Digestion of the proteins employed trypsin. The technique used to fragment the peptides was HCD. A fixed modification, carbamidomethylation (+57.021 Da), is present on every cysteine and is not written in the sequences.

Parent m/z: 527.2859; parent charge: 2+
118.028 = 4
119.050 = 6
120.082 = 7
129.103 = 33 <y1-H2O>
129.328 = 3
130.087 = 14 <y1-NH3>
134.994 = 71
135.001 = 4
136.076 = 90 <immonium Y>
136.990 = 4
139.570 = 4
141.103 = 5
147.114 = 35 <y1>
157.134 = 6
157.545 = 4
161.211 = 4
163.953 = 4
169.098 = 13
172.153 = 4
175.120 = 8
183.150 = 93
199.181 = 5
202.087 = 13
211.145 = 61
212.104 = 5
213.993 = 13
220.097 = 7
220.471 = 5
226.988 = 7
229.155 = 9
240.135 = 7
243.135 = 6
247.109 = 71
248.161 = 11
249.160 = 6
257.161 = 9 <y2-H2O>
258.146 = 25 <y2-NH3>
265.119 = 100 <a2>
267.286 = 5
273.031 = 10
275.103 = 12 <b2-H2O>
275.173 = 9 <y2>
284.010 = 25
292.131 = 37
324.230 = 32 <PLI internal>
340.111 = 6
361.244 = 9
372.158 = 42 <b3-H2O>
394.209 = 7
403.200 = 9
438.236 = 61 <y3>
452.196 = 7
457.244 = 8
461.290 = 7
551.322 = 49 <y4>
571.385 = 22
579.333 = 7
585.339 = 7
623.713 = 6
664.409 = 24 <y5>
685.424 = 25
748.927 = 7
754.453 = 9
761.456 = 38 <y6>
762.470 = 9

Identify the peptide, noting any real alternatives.
EYPLIYQK, firm, 99%

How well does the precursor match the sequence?
The m/z calculates to 527.2844, so the error is +2.8 ppm.

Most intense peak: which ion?
The signal at m/z 265.119 is annotated a2: the first 2 residues (EY), charge 1+, minus CO.

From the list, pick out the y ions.
y1, y2, y3, y4, y5 and y6.

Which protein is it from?
DEP domain-containing protein 1A (DEPDC1, Q5TB30), residues 770 to 777.